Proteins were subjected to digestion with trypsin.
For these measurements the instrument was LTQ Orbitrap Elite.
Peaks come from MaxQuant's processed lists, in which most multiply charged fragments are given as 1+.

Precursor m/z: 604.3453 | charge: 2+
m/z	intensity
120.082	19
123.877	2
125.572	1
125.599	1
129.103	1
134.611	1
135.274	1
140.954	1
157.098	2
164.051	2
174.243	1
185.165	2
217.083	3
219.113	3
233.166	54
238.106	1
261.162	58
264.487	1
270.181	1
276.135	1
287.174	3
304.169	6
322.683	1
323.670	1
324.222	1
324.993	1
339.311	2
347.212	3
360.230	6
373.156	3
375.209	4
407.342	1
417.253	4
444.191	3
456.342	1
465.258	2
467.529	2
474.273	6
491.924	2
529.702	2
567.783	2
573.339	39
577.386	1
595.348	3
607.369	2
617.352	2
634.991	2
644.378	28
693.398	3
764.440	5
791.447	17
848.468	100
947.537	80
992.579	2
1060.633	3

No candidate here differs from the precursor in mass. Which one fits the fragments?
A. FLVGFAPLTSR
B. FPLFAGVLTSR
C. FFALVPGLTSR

FLVGFAPLTSR (A). Matched b and y ion counts: 10 for A, 1 for B and 1 for C.

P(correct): 99%
Ion assignments:
573.34: y5
287.17: y5(2+)
644.38: y6
791.45: y7
848.47: y8
947.54: y9
474.27: y9(2+)
261.16: b2
360.23: b3
417.25: b4
617.35: b6-18
233.17: a2
595.35: p-18(2+)
129.10: VG-28 internal
157.10: VG internal
219.11: FA internal
276.14: GFA internal
304.17: VGF internal
120.08: imm(F)